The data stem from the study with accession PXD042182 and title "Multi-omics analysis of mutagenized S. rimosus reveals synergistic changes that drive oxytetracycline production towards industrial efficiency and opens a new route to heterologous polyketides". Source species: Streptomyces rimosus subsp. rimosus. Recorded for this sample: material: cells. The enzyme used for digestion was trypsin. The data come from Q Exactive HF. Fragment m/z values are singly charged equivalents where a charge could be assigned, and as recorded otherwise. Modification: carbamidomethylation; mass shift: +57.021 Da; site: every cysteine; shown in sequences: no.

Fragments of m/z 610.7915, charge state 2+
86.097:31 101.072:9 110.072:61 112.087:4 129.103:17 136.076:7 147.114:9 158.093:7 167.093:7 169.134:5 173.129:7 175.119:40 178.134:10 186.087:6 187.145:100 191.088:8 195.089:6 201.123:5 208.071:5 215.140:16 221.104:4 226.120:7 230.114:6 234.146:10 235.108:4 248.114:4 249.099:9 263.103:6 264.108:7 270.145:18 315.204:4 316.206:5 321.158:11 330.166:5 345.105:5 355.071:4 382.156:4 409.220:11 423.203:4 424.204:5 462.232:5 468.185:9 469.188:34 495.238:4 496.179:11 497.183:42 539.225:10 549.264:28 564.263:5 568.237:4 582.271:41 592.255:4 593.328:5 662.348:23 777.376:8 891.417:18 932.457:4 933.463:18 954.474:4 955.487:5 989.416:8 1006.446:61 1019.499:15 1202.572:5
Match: TIDNDISATDR
How sure: secure
Mods: none; Calculated monoisotopic mass: 1219.5681 Da; Mass error: +0.3 ppm; Explained intensity: 43%; Bond coverage: 7 of 10; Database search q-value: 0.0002; Protein: ATP-dependent 6-phosphofructokinase (pfp, A0ABY3YYY4); Protein's organism: Streptomyces rimosus; Order not shown by the fragments: T1-I2, A8-D10
Peak labels: 86.097 -> immonium L/I, 112.087 -> immonium R-NH3, 158.093 -> y1-NH3, 173.129 -> internal IS-CO, 175.119 -> y1, 187.145 -> a2, 201.123 -> internal IS, 215.140 -> b2, 330.166 -> b3, 345.105 -> internal DND, 462.232 -> y4, 549.264 -> y5, 662.348 -> y6, 777.376 -> y7, 891.417 -> y8, 989.416 -> y9-NH3, 1006.446 -> y9